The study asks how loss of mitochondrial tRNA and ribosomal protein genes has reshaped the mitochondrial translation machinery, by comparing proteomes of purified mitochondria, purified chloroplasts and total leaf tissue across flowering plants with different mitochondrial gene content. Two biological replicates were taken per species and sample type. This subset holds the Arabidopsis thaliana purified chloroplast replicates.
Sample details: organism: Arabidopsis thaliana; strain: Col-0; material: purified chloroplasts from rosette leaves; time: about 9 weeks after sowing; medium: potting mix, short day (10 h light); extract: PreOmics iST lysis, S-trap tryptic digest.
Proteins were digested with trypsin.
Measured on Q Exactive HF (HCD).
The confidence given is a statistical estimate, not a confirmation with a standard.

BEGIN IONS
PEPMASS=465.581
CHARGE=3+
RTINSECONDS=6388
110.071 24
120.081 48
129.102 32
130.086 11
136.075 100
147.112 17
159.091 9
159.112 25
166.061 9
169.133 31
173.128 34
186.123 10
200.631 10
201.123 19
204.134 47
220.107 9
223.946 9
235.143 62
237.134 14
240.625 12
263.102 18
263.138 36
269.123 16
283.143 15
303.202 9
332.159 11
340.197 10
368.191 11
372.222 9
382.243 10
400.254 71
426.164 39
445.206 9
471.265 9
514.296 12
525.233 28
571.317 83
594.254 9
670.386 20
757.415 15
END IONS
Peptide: VYFDISVGNPVGK
Match probability: 99%
Mods: none
Chemical formula: C65H99N15O19
Theoretical neutral mass: 1393.7242 Da
Bond coverage: 10 of 12
From protein: Photosynthetic NDH subunit of lumenal location 5, chloroplastic (PNSL5, Q9ASS6)
Position in protein: 92-104
Precursor neutral mass: 1393.721 Da
Residues whose order the peaks leave open: V1-Y2, F3-D4
Peak annotations: [(136.075, "immonium Y"), (571.317, "y6+"), (400.254, "y4+"), (235.143, "a2+"), (120.081, "immonium F"), (204.134, "y2+"), (426.164, "internal YFD"), (263.138, "b2+"), (173.128, "internal IS-CO"), (129.102, "y1-H2O+"), (525.233, "b4+"), (670.386, "y7+"), (201.123, "internal IS"), (263.102, "internal FD"), (147.112, "y1+"), (269.123, "internal GNP"), (757.415, "y8+"), (514.296, "y5+"), (368.191, "internal VGNP"), (130.086, "y1-NH3+"), (186.123, "y2-H2O+"), (382.243, "y4-H2O+"), (200.631, "y4++"), (303.202, "y3+")]